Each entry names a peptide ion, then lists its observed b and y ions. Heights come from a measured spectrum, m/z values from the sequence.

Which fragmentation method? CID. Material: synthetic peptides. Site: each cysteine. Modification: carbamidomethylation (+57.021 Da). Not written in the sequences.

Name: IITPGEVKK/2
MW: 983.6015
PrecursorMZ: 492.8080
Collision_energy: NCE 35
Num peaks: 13
227.175 26 b2
328.223 20 b3
329.200 6 y6^2
374.276 2 y3
379.724 46 y7^2
436.266 6 y8^2
560.340 3 y5
611.340 1 b6
657.393 62 y6
710.408 2 b7
758.441 100 y7
838.503 2 b8
871.525 3 y8

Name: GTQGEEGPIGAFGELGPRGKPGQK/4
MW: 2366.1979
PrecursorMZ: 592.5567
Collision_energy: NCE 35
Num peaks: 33
287.135 2 b3
344.156 2 b4
434.262 2 y8^2
457.589 7 y13^3
462.772 10 y9^2
473.199 7 b5
481.269 11 y14^3
500.276 24 y15^3
519.314 6 y10^2
557.341 2 y5
570.321 15 y17^3
583.836 16 y11^2
602.242 3 b6
612.346 58 y12^2
614.362 2 y6
632.343 38 y19^3
659.263 3 b7
675.357 16 y20^3
679.345 1 b21^3
685.881 81 y13^2
694.364 94 y21^3
721.399 26 y14^2
737.050 17 y22^3
741.038 4 b23^3
749.910 100 y15^2
756.316 3 b8
806.452 11 y16^2
854.978 4 y17^2
869.400 6 b9
883.489 2 y18^2
926.421 4 b10
969.987 2 b20^2
997.458 5 b11

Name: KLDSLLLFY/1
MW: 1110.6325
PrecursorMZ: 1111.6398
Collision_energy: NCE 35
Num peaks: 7
357.213 2 b3
557.329 6 b5
670.413 20 b6
755.434 10 y6
783.497 54 b7
930.566 100 b8
983.545 6 y8

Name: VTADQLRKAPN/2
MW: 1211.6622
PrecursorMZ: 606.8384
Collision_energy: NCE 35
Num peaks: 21
201.123 4 b2
272.160 3 b3
349.719 1 y6^2
387.187 18 b4
392.719 2 b7^2
413.748 14 y7^2
429.246 2 y4
456.767 100 b8^2
471.262 17 y8^2
492.285 4 b9^2
506.780 56 y9^2
515.246 9 b5
540.812 6 b10^2
557.304 52 y10^2
585.347 73 y5
628.330 19 b6
698.431 29 y6
826.489 18 y7
941.516 10 y8
983.563 5 b9
1012.553 15 y9

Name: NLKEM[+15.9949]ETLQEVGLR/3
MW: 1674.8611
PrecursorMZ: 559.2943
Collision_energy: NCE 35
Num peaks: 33
175.119 6 y1
228.134 9 b2
287.171 1 y5^2
288.203 7 y2
345.224 59 y3
351.201 19 y6^2
356.229 4 b3
381.179 3 b6^2
407.743 12 y7^2
431.702 22 b7^2
444.293 52 y4
458.267 6 y8^2
485.272 3 b4
488.244 33 b8^2
522.788 5 y9^2
552.274 8 b9^2
573.336 66 y5
596.306 2 y10^2
616.795 39 b10^2
632.307 5 b5
660.827 3 y11^2
666.329 52 b11^2
694.840 13 b12^2
701.394 100 y6
724.874 35 y12^2
751.382 13 b13^2
761.350 9 b6
781.416 2 y13^2
814.478 15 y7
862.398 18 b7
915.526 2 y8
975.482 18 b8
1103.540 2 b9

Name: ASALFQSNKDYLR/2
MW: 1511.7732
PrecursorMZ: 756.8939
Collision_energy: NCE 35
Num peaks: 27
230.114 5 b3
288.203 6 y2
343.198 9 b4
451.266 74 y3
490.266 12 b5
512.265 6 y8^2
531.764 3 b10^2
566.293 40 y4
585.799 54 y9^2
618.325 6 b6
642.341 44 y10^2
669.838 7 b12^2
677.859 41 y11^2
694.388 17 y5
705.357 6 b7
721.375 21 y12^2
808.431 30 y6
819.400 2 b8
895.463 100 y7
947.495 5 b9
1023.522 71 y8
1062.521 63 b10
1170.590 74 y9
1225.585 6 b11
1283.674 5 y10
1338.669 13 b12
1354.711 2 y11

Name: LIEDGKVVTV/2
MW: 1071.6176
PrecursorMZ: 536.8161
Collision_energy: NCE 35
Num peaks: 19
219.134 21 y2
227.175 32 b2
318.202 2 y3
356.218 8 b3
417.271 2 y4
423.732 4 y8^2
471.245 7 b4
478.277 16 b9^2
480.274 3 y9^2
528.266 16 b5
545.366 1 y5
602.387 9 y6
656.361 3 b6
717.414 21 y7
755.430 6 b7
846.457 100 y8
854.498 41 b8
955.546 13 b9
959.541 2 y9